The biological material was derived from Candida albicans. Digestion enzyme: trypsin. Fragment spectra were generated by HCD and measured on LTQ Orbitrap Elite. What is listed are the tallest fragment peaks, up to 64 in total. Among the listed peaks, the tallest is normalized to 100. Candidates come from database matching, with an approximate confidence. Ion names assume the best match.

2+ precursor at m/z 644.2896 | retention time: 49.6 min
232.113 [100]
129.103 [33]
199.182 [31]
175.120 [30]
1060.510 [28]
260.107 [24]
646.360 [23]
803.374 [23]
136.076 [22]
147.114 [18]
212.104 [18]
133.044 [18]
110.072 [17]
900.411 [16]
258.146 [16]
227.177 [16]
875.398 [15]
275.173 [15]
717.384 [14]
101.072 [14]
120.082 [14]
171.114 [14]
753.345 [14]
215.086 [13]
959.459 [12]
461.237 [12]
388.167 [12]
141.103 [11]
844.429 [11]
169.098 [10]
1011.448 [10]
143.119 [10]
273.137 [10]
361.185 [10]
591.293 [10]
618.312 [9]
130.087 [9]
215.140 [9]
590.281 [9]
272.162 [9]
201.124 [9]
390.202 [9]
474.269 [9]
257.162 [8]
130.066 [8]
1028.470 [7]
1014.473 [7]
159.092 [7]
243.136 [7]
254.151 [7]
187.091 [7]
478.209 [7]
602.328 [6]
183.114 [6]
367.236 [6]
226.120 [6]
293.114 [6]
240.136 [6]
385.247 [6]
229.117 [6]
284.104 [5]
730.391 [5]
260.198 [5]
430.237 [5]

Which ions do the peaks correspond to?
y1 +K = 147.114, y2 +Q = 275.173, y3 +D = 390.202, y4 +A = 461.237, y5 +E = 590.281, y6 +Y = 753.345, y7 +F = 900.411, y8 +Q = 1028.470, b2 +C[Carbamidomethyl]V = 260.107, b3 +Q = 388.167, y1-18 = 129.103, y1-17 = 130.087, y2-18 = 257.162, y2-17 = 258.146, y8-17 = 1011.448, a1 = 133.044, a2 = 232.113, imm(Q) = 101.072, imm(F) = 120.082, imm(Y) = 136.076

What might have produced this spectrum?
  C[Carbamidomethyl]VQFYEADQK 99%

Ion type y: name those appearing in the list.
y1, y2, y3, y4, y5, y6, y7 and y8.